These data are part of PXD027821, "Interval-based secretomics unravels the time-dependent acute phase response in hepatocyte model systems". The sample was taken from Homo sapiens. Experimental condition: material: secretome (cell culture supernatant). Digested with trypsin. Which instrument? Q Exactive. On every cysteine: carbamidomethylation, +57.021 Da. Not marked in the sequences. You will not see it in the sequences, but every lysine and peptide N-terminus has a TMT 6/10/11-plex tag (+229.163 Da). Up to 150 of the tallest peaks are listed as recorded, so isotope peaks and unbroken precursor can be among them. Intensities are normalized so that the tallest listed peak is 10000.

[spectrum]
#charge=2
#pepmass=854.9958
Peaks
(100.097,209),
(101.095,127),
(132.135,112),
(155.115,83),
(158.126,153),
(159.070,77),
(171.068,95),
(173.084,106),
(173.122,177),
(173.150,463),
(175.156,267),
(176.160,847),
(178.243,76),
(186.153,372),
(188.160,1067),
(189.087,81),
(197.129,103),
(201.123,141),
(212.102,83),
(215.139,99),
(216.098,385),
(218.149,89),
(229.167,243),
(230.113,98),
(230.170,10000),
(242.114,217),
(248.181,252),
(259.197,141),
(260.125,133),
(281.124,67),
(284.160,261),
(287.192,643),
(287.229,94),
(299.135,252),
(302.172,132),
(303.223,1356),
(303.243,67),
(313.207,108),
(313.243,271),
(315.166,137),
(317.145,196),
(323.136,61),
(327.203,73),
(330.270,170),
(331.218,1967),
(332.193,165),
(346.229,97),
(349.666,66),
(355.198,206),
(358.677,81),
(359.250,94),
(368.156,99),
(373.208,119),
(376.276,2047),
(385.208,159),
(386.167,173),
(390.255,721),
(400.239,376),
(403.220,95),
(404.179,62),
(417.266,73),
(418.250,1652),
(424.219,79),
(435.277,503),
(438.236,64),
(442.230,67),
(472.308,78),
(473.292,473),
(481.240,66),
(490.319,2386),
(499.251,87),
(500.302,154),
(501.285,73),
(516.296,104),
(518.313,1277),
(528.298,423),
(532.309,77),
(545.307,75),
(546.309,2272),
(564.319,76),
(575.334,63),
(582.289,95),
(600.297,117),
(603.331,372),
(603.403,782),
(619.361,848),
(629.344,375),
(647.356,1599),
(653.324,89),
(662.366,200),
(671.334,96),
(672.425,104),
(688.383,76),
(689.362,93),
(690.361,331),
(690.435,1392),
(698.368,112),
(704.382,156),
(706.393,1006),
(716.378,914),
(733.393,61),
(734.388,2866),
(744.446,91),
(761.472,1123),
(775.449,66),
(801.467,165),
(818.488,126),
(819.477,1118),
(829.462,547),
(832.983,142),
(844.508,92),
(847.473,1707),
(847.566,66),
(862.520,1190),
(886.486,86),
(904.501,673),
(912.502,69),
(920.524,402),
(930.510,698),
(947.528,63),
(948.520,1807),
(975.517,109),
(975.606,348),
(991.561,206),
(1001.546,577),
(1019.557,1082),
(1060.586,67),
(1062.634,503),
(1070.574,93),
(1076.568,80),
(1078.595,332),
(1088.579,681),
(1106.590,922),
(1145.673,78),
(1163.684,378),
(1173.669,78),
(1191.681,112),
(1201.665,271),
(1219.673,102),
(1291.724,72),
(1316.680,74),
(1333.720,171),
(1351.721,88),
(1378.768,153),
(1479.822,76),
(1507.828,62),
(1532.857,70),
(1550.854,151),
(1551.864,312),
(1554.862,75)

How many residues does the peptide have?
12 residues.

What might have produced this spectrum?
TSQTSLTASINK [0.99]

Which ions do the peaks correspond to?
y1	376.28
y2	490.32
y3	603.40
y4	690.44
y5	761.47
y6	862.52
y7	975.61
y8	1062.63
y9	1163.68
y11	1378.77
b1	331.22
b2	418.25
b3	546.31
b4	647.36
b5	734.39
b6	847.47
b7	948.52
b8	1019.56
b9	1106.59
b10	1219.67
b11	1333.72
y1-17	359.25
y2-18	472.31
y2-17	473.29
y4-18	672.43
y5-17	744.45
y6-18	844.51
y9-18	1145.67
b2-18	400.24
b3-18	528.30
b4-18	629.34
b5-18	716.38
b6-18	829.46
b7-18	930.51
b8-18	1001.55
b9-18	1088.58
b10-18	1201.67
b11-17	1316.68
a1	303.22
a2	390.26
a3	518.31
a4	619.36
a5	706.39
a6	819.48
a7	920.52
a8	991.56
a9	1078.60
a10	1191.68
internal TS	189.09
internal LT-18	197.13
internal SL	201.12
internal QT-18	212.10
internal LT	215.14
internal SQ	216.10
internal QT	230.11
internal TAS-18	242.11
internal TAS	260.13
internal TSL-18	284.16
internal SQT-18	299.14
internal TSL	302.17
internal SIN	315.17
internal SQT	317.15
internal SLTA	373.21
internal TSLT	403.22
internal SQTS	404.18
tag ion	230.17